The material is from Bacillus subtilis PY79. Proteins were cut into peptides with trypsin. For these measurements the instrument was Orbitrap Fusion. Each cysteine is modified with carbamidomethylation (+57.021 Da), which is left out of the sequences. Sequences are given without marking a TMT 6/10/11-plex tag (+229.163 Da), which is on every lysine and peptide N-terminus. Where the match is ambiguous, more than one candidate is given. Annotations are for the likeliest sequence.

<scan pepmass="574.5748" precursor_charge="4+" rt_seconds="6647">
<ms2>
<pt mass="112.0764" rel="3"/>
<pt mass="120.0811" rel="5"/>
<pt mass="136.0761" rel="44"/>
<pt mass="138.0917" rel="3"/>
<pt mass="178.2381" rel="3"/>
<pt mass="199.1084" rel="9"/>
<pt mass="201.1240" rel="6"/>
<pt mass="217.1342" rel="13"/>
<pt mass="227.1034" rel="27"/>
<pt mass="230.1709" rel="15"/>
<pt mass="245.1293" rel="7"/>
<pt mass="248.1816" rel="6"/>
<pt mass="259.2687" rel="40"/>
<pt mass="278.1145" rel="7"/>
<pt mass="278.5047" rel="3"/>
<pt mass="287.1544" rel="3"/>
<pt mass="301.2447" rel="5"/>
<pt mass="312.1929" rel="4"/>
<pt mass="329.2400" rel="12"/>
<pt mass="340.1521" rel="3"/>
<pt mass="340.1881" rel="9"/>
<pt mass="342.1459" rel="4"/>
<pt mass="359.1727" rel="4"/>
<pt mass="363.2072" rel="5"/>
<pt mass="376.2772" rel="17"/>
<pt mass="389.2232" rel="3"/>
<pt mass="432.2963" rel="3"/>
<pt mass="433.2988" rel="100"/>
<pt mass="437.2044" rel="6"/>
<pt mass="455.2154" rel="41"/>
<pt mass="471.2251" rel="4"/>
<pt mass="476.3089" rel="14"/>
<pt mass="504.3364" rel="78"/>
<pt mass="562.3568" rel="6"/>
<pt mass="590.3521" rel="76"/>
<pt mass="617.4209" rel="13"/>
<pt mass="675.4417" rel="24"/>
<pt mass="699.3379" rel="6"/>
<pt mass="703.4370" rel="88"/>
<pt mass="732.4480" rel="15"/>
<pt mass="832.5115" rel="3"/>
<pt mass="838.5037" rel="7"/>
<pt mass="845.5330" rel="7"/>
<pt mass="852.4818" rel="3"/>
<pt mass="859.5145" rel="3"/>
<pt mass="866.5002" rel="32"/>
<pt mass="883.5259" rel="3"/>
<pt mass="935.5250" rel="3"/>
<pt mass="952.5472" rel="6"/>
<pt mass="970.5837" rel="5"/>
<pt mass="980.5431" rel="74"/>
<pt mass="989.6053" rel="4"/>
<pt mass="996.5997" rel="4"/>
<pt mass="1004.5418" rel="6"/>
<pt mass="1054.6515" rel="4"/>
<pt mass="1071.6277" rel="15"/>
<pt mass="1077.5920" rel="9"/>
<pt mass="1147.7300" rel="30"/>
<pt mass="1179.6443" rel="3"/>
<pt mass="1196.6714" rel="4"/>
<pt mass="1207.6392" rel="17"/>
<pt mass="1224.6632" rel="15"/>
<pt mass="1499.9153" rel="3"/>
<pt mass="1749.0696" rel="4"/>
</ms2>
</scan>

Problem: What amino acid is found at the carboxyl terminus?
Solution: Lysine (K).

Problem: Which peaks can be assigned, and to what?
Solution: 120.0811 (immonium F); 136.0761 (immonium Y); 199.1084 (internal PE-CO); 217.1342 (internal PF-CO); 227.1034 (internal PE); 230.1709 (intact tag); 245.1293 (internal PF); 278.1145 (internal YN); 301.2447 (a1); 329.2400 (b1); 340.1881 (internal PEI); 359.1727 (internal NPF); 376.2772 (y1); 433.2988 (y2); 455.2154 (internal PEID); 471.2251 (internal PFPE); 476.3089 (b2); 504.3364 (y3); 562.3568 (a3); 590.3521 (b3); 617.4209 (y4); 675.4417 (a4); 699.3379 (internal PFPEID); 703.4370 (b4); 732.4480 (y5); 838.5037 (a5); 845.5330 (y6); 866.5002 (b5); 952.5472 (a6); 980.5431 (b6); 1071.6277 (y8); 1077.5920 (b7); 1196.6714 (a8); 1207.6392 (b8-NH3); 1224.6632 (b8)

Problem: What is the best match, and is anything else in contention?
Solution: {"VFNLYNPFPEIDIAGK": "very strong"}